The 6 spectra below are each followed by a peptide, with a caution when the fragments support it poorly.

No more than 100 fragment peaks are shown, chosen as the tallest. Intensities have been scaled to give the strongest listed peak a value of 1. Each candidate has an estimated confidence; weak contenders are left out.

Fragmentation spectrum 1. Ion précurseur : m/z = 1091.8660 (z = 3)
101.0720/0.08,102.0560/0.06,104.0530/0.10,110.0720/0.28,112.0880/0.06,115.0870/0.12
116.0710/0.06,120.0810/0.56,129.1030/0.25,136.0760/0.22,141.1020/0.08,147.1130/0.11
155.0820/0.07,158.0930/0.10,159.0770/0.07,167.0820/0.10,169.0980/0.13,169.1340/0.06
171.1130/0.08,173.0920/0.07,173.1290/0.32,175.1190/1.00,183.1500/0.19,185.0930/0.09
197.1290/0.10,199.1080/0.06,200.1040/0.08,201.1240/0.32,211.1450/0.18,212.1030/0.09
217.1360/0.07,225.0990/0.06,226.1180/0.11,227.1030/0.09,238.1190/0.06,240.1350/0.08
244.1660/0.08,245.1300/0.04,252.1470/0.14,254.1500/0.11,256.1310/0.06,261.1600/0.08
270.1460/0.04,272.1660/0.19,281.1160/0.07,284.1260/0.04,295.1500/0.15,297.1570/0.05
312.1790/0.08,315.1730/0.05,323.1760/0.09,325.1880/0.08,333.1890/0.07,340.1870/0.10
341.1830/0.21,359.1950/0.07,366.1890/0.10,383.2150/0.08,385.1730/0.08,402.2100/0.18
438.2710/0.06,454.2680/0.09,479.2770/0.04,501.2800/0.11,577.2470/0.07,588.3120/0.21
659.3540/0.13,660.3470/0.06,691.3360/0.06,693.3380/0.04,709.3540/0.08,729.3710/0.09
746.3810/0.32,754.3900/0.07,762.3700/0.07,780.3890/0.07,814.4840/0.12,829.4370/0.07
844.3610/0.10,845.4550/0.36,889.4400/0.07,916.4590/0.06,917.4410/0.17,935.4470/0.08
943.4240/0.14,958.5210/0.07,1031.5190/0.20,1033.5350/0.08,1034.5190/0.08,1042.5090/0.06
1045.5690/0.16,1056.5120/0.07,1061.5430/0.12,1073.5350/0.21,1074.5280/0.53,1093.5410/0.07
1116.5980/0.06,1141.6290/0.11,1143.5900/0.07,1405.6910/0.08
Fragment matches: imm. E = 102.0560; imm. M = 104.0530; imm. R-NH3 = 112.0880; y1-NH3 = 158.0930; a2 = 173.1290; y1 = 175.1190; b2 = 201.1240; internal PAS-H2O = 238.1190; a3 = 244.1660; b3-H2O = 254.1500; internal PAS = 256.1310; internal TPA = 270.1460; y3-H2O = 315.1730; y3 = 333.1890; b4-H2O = 341.1830; b4 = 359.1950; internal PASE = 385.1730; y4-H3PO4 = 402.2100; b5-H2O = 454.2680; y5-H3PO4 = 501.2800; y6-H3PO4 = 588.3120; y7-H3PO4 = 659.3540; y8-H3PO4 = 746.3810; b15-H2O(2+) = 754.3900; b8 = 814.4840; y8 = 844.3610; y9-H3PO4 = 845.4550; y9 = 943.4240; y10-H3PO4 = 958.5210; y11-H3PO4 = 1045.5690; y10 = 1056.5120; y12-H3PO4 = 1116.5980; b11 = 1141.6290; y15-H3PO4 = 1405.6910
Proposed peptide: SIASISVRPETPASEMISDSASIVSASVS[Phospho]ASR as its M+1 isotope
Probability: 0.95
Alternative assignments: none found
PTMs: phosphorylation on S29
Calculated monoisotopic mass: 3271.5643 Da

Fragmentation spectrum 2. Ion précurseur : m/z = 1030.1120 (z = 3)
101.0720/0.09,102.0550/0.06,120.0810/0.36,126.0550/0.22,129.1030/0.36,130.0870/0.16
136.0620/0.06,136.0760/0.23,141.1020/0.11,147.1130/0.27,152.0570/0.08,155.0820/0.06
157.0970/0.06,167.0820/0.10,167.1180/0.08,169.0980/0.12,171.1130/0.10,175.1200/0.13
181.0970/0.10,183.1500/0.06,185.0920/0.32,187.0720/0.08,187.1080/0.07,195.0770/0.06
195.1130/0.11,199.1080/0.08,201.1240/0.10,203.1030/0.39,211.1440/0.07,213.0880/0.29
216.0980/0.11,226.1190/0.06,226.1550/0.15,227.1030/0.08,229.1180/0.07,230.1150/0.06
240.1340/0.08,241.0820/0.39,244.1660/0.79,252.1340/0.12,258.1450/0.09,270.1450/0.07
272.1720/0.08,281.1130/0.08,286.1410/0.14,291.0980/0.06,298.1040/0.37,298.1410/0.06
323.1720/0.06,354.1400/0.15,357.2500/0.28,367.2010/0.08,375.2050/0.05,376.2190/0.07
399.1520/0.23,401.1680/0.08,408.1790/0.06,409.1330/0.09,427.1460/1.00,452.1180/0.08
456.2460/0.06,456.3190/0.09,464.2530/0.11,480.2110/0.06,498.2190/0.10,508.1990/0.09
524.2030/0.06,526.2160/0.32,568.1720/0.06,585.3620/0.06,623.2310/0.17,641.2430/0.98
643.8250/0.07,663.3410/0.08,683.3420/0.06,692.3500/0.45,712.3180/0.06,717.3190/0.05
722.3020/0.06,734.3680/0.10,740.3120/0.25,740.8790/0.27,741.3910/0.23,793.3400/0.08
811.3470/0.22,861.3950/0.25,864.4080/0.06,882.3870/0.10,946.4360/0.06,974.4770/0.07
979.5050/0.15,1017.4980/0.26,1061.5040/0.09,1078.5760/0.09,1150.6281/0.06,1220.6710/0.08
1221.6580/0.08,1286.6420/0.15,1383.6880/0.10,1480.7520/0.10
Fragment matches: imm. Q = 101.0720; imm. E = 102.0550; y1-H2O = 129.1030; y1-NH3 = 130.0870; y1 = 147.1130; y2-NH3 = 258.1450; y3 = 376.2190; b5-H3PO4 = 452.1180; y12(2+) = 643.8250; y6 = 663.3410; y13-H2O(2+) = 683.3420; y13(2+) = 692.3500; y7 = 734.3680; y14(2+) = 740.8790; y9 = 1017.4980; y12 = 1286.6420; y13 = 1383.6880; y14 = 1480.7520
Proposed peptide: S[Phospho]GSGT[Phospho]PDTTSDASVLAPPPTAPWAGTETQK as its M+1 isotope
Probability: 0.25
Alternative assignments: SGS[Phospho]GT[Phospho]PDTTSDASVLAPPPTAPWAGTETQK as its M+1 isotope - 0.10; SGSGT[Phospho]PDTTSDAS[Phospho]VLAPPPTAPWAGTETQK as its M+1 isotope - 0.10; S[Phospho]GS[Phospho]GTPDTTSDASVLAPPPTAPWAGTETQK as its M+1 isotope - 0.05

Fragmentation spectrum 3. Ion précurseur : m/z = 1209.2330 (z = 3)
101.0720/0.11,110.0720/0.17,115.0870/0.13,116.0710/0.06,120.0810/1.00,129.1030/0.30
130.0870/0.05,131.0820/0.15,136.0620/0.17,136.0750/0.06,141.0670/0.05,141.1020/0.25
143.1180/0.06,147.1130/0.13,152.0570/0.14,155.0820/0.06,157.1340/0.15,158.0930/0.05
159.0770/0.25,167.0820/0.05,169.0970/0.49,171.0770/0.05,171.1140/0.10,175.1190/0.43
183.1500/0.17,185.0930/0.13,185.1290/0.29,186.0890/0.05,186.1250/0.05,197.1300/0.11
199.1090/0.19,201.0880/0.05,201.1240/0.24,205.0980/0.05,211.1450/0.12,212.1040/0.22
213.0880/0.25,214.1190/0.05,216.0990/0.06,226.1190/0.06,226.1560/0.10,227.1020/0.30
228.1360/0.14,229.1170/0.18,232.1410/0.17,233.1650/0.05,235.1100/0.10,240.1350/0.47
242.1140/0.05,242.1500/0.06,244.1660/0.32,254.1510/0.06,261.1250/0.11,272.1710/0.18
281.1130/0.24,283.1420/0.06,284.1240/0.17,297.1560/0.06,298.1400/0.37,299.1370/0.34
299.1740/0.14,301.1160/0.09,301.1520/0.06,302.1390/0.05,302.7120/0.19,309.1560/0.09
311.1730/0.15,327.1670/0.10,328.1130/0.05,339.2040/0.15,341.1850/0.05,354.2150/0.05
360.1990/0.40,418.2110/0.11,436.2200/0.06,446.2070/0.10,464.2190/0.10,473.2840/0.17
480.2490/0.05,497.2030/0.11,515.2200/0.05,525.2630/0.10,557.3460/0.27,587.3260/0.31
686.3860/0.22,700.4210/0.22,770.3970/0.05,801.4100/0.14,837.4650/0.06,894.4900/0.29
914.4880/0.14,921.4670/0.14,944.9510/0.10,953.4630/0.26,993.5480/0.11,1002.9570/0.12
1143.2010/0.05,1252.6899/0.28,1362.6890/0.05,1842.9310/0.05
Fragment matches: imm. H = 110.0720; imm. F = 120.0810; a2 = 131.0820; b2-H2O = 141.0670; y1-NH3 = 158.0930; b2 = 159.0770; y1 = 175.1190; internal GAG = 186.0890; internal AVG = 228.1360; y2 = 232.1410; b3-H2O = 242.1140; internal IGA = 242.1500; internal PEG = 284.1240; b4-H2O = 299.1370; internal IGAG = 299.1740; y4 = 360.1990; a5 = 436.2200; b5-H2O = 446.2070; b5 = 464.2190; y5 = 473.2840; y6 = 587.3260; y7 = 700.4210; y8 = 837.4650; y9 = 894.4900; y19-H3PO4(2+) = 953.4630; y10 = 993.5480; y14-H3PO4 = 1362.6890
Proposed peptide: SATGFSELEASSLAVGLPEGLM[Oxidation]GNS[Phospho]EVGHLNIGAGR as its M+2 isotope
Probability: 0.90
Alternative assignments: none found
PTMs: oxidation on M22 and phosphorylation on S25
Calculated monoisotopic mass: 3622.6975 Da

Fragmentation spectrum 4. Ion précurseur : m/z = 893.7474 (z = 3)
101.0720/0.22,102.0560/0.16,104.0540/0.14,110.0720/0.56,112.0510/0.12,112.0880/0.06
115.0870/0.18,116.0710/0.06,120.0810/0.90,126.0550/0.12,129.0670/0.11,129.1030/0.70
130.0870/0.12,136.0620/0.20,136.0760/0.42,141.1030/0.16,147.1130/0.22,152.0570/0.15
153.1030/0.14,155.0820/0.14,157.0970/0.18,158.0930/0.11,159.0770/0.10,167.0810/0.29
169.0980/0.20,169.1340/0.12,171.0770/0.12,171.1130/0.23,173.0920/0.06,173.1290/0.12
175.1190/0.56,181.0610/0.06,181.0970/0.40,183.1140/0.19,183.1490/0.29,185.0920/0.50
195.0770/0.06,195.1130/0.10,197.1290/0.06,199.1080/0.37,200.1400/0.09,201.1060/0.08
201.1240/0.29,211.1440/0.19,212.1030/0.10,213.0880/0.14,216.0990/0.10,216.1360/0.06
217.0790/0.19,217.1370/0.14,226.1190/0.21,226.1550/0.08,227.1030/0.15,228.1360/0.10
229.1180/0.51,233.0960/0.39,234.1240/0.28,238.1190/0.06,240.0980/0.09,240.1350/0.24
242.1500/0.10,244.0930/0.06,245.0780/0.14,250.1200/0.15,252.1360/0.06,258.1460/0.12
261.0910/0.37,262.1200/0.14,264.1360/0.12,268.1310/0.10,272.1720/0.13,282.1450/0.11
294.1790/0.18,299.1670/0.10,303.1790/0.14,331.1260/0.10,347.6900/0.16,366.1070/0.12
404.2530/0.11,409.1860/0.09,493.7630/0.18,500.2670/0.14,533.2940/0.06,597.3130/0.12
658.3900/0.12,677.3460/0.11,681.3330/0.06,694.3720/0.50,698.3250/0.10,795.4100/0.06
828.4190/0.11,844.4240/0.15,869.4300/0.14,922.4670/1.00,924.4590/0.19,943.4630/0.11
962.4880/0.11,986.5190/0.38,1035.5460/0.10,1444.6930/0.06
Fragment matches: imm. Q = 101.0720; imm. E = 102.0560; imm. M = 104.0540; y1-H2O = 129.1030; y1-NH3 = 130.0870; y1 = 147.1130; a2 = 201.1240; b2 = 229.1180; y2-H2O = 258.1460; y3 = 404.2530; y8(2+) = 493.7630; y4 = 533.2940; y15-H3PO4(2+) = 869.4300; y8 = 986.5190; y12 = 1444.6930
Proposed peptide: LDTPTMPST[Phospho]PLLDDDPDQLEKEK as its M+1 isotope
Probability: 0.65
Alternative assignments: none found

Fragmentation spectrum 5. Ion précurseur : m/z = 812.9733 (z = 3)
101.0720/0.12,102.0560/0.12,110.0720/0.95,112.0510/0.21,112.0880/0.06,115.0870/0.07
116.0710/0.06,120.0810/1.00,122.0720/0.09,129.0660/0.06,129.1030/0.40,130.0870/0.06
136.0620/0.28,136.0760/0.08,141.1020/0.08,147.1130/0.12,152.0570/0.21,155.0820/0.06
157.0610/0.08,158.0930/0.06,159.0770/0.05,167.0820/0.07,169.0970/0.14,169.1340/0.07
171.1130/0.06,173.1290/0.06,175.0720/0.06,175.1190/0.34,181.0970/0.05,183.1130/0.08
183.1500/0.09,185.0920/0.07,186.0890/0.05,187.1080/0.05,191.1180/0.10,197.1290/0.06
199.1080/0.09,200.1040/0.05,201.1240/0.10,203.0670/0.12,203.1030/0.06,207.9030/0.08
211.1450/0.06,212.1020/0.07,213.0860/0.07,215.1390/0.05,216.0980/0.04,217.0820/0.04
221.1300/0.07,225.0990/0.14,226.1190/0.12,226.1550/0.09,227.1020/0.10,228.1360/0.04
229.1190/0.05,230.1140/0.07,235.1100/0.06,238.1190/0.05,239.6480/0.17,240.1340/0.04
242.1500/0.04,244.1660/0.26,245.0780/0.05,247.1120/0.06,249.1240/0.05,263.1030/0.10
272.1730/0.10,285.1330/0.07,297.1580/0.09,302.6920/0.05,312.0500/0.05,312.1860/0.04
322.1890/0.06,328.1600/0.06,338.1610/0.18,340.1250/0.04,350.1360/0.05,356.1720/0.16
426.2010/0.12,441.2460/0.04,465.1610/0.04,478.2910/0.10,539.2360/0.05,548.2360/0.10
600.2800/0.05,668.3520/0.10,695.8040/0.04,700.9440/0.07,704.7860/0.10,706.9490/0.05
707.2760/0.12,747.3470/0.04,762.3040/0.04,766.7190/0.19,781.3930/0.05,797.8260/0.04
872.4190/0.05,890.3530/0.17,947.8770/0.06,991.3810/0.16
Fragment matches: imm. Q = 101.0720; imm. E = 102.0560; imm. H = 110.0720; imm. R-NH3 = 112.0880; imm. F = 120.0810; y1-NH3 = 158.0930; y1 = 175.1190; a2 = 191.1180; y3(2+) = 239.6480; y4(2+) = 297.1580; y2 = 322.1890; b3-H2O = 338.1610; internal HSD = 340.1250; b3 = 356.1720; y6(2+) = 426.2010; y3 = 478.2910; y8-H2O(2+) = 539.2360; y8(2+) = 548.2360; y11-H3PO4(2+) = 704.7860; y12-H3PO4(2+) = 762.3040; y13-H3PO4(2+) = 797.8260; y15-H3PO4(2+) = 890.3530; y16-H3PO4(2+) = 947.8770; y17-H3PO4(2+) = 991.3810
Proposed peptide: AFHSDGQADS[Phospho]EDEDEEDRFR as its M+2 isotope
Probability: 0.99
Alternative assignments: none found
PTMs: phosphorylation on S10
Calculated monoisotopic mass: 2433.8983 Da

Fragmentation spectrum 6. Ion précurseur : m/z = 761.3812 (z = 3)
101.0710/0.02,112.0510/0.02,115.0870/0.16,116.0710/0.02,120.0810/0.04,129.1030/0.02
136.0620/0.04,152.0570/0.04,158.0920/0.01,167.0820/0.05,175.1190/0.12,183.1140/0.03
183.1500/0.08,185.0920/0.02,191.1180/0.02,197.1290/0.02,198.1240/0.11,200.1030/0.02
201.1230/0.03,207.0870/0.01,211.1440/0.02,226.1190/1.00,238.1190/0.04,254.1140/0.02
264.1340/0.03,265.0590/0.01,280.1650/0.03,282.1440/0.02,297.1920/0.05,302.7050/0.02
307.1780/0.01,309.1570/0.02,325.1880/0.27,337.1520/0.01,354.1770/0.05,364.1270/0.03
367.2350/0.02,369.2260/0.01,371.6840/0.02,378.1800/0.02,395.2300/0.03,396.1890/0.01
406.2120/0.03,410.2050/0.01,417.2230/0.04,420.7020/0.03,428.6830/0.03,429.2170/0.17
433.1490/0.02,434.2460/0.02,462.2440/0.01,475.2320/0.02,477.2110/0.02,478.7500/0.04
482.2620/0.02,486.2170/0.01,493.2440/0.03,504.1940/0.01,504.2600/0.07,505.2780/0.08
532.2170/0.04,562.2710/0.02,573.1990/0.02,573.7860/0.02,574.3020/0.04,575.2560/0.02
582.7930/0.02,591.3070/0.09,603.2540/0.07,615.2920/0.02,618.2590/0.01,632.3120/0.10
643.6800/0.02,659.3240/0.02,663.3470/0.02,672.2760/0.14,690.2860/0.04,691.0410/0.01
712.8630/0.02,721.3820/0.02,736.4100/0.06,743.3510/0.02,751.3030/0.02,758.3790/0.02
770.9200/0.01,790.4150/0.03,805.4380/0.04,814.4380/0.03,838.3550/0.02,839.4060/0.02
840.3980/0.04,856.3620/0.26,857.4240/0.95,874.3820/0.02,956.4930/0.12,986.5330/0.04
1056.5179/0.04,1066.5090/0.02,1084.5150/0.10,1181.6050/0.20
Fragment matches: none made
Proposed peptide: no peptide assigned

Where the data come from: The sample comes from Neurospora crassa. Cleaved with trypsin. Instrument for these spectra: Q Exactive.